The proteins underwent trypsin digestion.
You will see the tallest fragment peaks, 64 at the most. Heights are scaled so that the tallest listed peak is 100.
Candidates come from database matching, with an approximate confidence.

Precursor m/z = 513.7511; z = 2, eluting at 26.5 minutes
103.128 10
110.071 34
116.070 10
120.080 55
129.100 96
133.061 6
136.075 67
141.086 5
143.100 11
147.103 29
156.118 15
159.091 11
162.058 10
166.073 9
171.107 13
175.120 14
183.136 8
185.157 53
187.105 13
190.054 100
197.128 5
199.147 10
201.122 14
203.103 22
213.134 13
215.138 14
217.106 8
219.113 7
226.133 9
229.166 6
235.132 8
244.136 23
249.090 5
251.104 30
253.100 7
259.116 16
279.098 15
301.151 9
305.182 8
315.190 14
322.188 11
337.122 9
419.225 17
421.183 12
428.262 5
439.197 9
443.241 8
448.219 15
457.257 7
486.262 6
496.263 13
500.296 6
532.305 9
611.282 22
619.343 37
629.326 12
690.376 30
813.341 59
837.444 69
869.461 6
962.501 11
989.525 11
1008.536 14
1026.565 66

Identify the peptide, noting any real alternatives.
(ac)-M(ox)FASINSAK
Probability: 0.99
Other candidates: -

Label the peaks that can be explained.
{"y3": 305.182, "y4": 419.225, "y5": 532.305, "y6": 619.343, "y7": 690.376, "y8": 837.444, "b1": 190.054, "b2": 337.122, "y2-NH3": 201.122, "a1": 162.058, "immonium F": 120.080}

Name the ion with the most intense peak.
It is b1 at m/z 190.054: the first residue (M), charge 1+.

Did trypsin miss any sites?
None.

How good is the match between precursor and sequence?
Against the calculated m/z of 513.7499, the error is +2.4 ppm.